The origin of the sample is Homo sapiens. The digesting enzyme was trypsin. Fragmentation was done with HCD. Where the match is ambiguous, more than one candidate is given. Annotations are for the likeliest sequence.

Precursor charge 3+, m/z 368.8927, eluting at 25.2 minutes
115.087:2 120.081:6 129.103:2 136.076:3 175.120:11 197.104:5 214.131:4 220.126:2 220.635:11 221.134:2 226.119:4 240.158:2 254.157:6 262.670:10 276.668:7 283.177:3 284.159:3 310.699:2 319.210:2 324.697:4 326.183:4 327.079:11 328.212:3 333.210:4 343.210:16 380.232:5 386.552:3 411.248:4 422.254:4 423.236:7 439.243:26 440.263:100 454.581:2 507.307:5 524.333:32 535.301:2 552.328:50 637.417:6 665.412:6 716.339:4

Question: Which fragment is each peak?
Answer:
175.120 y1
343.210 y3
440.263 y4
220.635 y4(2+)
524.333 y9(2+)
214.131 b2
439.243 b4
220.126 b4(2+)
552.328 b5
276.668 b5(2+)
665.412 b6
333.210 b6(2+)
326.183 y3-NH3
422.254 y4-H2O
423.236 y4-NH3
197.104 b2-NH3
535.301 b5-NH3
324.697 b6-NH3(2+)
411.248 a4
637.417 a6
226.119 int PQ

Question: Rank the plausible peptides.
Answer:
1. GRPQLLPPAR, 99%

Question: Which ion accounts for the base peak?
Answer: That peak, m/z 440.263, is y4: the last 4 residues (PPAR), charge 1+.

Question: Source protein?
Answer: Zinc finger CCHC domain-containing protein 3 (ZCCHC3, Q9NUD5), residues 14 to 23.

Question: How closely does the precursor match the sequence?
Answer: The calculated value is m/z 368.8927, and the resulting error is -0.1 ppm.